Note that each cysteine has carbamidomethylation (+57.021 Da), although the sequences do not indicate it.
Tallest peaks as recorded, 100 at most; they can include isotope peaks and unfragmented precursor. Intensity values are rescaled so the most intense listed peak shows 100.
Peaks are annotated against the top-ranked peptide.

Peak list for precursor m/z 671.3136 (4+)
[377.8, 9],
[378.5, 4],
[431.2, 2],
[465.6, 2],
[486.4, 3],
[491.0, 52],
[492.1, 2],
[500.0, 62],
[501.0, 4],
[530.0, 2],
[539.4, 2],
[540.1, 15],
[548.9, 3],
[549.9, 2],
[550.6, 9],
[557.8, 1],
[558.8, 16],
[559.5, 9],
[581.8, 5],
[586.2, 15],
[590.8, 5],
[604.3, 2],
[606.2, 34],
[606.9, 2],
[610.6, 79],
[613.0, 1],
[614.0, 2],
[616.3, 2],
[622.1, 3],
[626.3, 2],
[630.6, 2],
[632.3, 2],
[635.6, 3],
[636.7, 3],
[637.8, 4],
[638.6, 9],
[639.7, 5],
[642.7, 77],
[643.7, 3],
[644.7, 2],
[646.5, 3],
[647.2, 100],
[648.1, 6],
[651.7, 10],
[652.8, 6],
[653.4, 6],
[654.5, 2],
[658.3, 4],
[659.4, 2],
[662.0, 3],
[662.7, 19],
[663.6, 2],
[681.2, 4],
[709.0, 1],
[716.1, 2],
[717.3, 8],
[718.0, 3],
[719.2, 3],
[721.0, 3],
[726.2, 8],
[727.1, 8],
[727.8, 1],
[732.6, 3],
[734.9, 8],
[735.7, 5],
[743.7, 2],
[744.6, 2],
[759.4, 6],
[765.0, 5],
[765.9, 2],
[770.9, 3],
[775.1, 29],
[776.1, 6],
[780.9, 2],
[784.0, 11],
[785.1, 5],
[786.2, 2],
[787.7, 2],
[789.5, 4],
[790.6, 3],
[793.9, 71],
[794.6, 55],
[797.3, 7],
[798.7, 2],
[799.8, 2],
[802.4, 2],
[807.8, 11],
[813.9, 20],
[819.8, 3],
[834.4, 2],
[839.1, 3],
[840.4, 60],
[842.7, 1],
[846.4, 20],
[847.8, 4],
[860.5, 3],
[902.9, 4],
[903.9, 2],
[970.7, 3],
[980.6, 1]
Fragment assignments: 486.4 -> y4; 500.0 -> b8-98(2+); 558.8 -> y9(2+); 647.2 -> parent-98(4+); 726.2 -> b11(2+); 734.9 -> b12-98(2+); 784.0 -> b12(2+); 789.5 -> y6; 793.9 -> y13(2+); 860.5 -> y7
Candidate: EDQRFPRS(ph)PEEDQQAFRPLEK
Confidence in the match: 99%
Elemental formula: C112H173N34O41P
Theoretical neutral mass: 2681.2235 Da
Explained intensity: 28%
Cleavages seen: 6 of 20
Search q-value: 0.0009
Protein match: Nestin (Nes, Q6P5H2)
Species: Mus musculus
Neutral mass: 2681.225 Da

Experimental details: The origin of the sample is Mus musculus. Sample details: material: secondary neurospheres (neural stem cells). Proteins were digested with trypsin. Source instrument: LTQ Orbitrap. Fragment masses are of low resolution, good to about 0.5 m/z.